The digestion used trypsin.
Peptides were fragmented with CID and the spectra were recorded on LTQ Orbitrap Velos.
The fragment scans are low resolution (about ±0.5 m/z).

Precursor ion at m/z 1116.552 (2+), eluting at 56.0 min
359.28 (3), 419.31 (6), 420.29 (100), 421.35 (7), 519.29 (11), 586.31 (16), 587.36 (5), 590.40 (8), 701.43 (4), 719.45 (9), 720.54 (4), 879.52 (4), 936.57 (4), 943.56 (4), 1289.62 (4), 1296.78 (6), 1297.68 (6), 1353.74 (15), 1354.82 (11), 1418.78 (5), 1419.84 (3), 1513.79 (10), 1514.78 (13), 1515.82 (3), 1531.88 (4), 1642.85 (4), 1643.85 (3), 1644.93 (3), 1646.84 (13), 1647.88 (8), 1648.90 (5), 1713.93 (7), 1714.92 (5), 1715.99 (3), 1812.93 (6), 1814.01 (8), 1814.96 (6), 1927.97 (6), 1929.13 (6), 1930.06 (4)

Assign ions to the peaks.
mz,ion
420.29,b1
586.31,y5
1353.74,y12
1646.84,b12
1514.78,b11-NH3
519.29,b2
1354.82,y12 iso1
1513.79,y13
719.45,b4
1647.88,b12 iso1
590.40,b3
1814.01,y16 iso1
421.35,b1 iso1
1713.93,y15
1812.93,y16
1296.78,y11
1714.92,y15 iso1
1418.78,b10
587.36,y5 iso1
1642.85,y14
943.56,y8
879.52,b5
936.57,b6
1289.62,b9
720.54,b4 iso1
1531.88,b11
1643.85,y14 iso1
1419.84,b10 iso1
359.28,y3
1515.82,b11-NH3 iso1

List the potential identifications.
- (itraq8)-DVAEC(cam)GPQQELDLNSPR	high, 90%

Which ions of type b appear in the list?
b1, b2, b3, b4, b5, b6, b9, b10, b11 and b12.

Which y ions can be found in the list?
y3, y5, y8, y11, y12, y13, y14, y15 and y16.